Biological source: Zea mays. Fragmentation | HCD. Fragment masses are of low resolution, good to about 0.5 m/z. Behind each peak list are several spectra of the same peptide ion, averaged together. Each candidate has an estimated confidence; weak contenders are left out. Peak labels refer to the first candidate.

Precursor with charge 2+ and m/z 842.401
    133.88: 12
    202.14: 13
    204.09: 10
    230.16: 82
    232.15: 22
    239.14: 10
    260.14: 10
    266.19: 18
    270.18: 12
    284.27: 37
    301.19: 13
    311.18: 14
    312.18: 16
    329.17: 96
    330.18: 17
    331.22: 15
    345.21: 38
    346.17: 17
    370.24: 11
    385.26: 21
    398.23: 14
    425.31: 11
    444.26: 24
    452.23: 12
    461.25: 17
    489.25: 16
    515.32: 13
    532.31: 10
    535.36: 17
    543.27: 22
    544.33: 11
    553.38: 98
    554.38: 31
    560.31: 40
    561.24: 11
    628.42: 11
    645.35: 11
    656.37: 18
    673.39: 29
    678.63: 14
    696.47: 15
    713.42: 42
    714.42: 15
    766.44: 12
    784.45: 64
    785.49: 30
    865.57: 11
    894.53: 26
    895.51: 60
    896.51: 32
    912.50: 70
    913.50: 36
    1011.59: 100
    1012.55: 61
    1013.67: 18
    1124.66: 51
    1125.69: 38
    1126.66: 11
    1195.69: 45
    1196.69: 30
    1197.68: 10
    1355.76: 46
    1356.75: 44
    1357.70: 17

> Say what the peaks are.
284.27 y2, 385.26 y3, 553.38 y5, 713.42 y6, 784.45 y7, 912.50 y8, 1011.59 y9, 1124.66 y10, 1195.69 y11, 1355.76 y12, 678.63 y12(2+), 230.16 b2, 329.17 b3, 489.25 b4, 560.31 b5, 673.39 b6, 266.19 y2-H2O, 535.36 y5-H2O, 696.47 y6-NH3, 766.44 y7-H2O, 894.53 y8-H2O, 895.51 y8-NH3, 311.18 b3-H2O, 312.18 b3-NH3, 543.27 b5-NH3, 656.37 b6-NH3, 202.14 a2, 301.19 a3, 461.25 a4, 532.31 a5, 645.35 a6, 554.38 y5 M+1, 561.24 b5 M+1, 714.42 y6 M+1, 896.51 y8-NH3 M+1, 913.50 y8 M+1, 1012.55 y9 M+1, 1125.69 y10 M+1, 1196.69 y11 M+1, 1356.75 y12 M+1

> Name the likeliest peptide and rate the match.
* NDVC(cam)ALVQAC(cam)PATHK: 99%